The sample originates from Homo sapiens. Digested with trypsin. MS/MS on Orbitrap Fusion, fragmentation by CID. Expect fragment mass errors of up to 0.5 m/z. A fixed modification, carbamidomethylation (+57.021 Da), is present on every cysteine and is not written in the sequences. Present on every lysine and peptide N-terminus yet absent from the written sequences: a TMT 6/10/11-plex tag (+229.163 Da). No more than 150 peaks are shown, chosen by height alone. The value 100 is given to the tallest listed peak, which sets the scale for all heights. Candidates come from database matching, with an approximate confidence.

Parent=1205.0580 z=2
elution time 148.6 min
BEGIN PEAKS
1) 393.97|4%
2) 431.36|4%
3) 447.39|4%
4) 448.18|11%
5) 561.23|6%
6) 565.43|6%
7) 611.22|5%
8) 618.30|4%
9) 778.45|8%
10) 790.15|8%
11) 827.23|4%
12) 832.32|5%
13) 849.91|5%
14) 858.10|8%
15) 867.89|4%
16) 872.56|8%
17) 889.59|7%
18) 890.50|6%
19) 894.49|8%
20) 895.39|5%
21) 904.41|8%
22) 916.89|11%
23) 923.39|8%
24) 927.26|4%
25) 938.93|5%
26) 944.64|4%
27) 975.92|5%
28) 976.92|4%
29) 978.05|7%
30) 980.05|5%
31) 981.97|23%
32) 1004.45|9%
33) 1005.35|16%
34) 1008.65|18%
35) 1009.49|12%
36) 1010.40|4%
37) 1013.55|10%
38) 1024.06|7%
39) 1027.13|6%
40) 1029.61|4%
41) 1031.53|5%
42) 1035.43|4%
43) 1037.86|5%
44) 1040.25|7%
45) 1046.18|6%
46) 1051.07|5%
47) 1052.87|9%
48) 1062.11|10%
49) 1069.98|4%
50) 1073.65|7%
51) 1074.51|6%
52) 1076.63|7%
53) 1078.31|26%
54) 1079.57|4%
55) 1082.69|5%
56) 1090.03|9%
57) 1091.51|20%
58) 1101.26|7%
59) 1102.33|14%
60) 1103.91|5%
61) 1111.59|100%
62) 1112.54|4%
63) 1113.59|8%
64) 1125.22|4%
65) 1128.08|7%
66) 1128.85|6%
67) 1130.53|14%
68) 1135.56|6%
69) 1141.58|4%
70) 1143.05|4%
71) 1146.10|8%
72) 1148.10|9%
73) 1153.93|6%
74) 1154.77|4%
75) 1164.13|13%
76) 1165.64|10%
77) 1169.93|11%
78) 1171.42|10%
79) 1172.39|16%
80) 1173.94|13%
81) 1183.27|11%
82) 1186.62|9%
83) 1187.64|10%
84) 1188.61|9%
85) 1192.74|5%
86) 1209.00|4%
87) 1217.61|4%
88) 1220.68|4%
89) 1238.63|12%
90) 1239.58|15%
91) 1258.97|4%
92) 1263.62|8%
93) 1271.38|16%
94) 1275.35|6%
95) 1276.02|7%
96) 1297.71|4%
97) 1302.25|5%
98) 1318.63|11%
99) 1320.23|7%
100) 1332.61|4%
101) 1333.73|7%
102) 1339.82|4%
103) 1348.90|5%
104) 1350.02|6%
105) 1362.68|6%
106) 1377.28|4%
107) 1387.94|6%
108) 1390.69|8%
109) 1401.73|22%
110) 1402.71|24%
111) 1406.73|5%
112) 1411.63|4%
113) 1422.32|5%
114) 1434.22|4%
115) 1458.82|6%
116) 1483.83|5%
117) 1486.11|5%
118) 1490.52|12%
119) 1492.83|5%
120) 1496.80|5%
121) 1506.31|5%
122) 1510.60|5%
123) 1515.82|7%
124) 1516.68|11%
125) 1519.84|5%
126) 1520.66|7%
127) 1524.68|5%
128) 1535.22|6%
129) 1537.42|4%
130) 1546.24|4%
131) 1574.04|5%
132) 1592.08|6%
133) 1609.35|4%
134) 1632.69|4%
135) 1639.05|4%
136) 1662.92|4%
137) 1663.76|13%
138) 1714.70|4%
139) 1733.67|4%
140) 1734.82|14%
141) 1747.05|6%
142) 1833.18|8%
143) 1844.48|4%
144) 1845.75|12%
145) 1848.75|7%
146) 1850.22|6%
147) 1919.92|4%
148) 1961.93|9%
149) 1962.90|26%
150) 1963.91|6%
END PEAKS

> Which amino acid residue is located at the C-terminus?
L/I, that is, leucine or isoleucine.

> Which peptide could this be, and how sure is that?
ETASGDVDSFYNFADIQMGI (99%)

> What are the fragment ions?
448.18 -> y4+; 618.30 -> b4+; 889.59 -> b7+; 894.49 -> y8+; 895.39 -> y8+ iso1; 1004.45 -> b8+; 1008.65 -> y9+; 1009.49 -> y9+ iso1; 1091.51 -> b9+; 1220.68 -> b10-H2O+; 1238.63 -> b10+; 1318.63 -> y11+; 1401.73 -> b11+; 1515.82 -> b12+; 1520.66 -> y13+; 1662.92 -> b13+; 1734.82 -> y15+; 1961.93 -> b16+

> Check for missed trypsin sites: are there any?
None were missed.